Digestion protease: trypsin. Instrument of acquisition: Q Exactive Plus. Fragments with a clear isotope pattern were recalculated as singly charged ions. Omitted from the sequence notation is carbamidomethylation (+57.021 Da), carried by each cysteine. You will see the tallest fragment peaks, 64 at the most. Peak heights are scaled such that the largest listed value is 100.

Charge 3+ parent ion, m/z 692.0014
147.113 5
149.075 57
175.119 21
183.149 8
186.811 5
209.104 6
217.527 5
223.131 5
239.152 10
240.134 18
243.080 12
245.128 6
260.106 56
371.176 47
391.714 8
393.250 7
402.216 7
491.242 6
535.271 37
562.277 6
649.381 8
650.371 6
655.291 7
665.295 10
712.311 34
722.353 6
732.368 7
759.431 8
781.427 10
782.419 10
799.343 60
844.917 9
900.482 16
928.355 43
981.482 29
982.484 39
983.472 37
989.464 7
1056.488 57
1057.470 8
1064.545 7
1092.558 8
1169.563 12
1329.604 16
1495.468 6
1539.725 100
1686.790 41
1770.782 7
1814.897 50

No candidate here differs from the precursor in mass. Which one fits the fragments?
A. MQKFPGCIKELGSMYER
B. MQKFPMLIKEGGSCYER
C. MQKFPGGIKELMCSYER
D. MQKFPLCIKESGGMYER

Pick D, MQKFPLCIKESGGMYER.

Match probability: 99%
Fragment assignments:
  175.119 y_1
  655.291 y_5
  712.311 y_6
  799.343 y_7
  1056.488 y_9
  1169.563 y_10
  1329.604 y_11
  665.295 y_11++
  1539.725 y_13
  1686.790 y_14
  1814.897 y_15
  260.106 b_2
  535.271 b_4
  243.080 b_2-NH3
  371.176 b_3-NH3
  245.128 int(FP)
  402.216 int(CIK)